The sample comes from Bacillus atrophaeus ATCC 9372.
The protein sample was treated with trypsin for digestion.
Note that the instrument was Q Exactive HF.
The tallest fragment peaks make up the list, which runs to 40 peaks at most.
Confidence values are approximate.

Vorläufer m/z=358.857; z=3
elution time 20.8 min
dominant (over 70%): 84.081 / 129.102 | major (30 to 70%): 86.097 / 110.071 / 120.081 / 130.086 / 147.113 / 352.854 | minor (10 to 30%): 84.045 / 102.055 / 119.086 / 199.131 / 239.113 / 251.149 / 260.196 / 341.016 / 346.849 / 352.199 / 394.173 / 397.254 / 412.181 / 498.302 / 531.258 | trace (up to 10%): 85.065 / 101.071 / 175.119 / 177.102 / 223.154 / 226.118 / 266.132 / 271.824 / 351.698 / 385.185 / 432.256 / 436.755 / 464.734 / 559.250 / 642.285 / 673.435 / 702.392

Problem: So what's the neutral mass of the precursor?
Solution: 1073.549 Da, obtained as 3 × (m/z − 1.00728).

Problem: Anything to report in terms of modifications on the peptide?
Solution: Negative.

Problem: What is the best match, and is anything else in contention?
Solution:
1) EDKGFTHLK (0.99)

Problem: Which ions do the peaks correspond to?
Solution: imm(E-H2O) at 84.045, imm(K-NH3) at 84.081, imm(L/I) at 86.097, a1 at 102.055, imm(H) at 110.071, imm(F) at 120.081, y1-H2O at 129.102, y1-NH3 at 130.086, y1 at 147.113, y3 2+ at 199.131, int. HL-CO at 223.154, int. TH at 239.113, int. HL at 251.149, y2 at 260.196, y6 2+ at 351.698, int. THL at 352.199, p-H2O 3+ at 352.854, y3 at 397.254, b4-H2O at 412.181, y4 at 498.302, b5-H2O at 559.250, y6 at 702.392

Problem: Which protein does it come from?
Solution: Spore membrane component (BATR1942_09340, A0ABM5LYI6), residues 207 to 215.

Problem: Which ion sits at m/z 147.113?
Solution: m/z 147.113 is assigned as y1, that is, the last residue (K), charge 1+.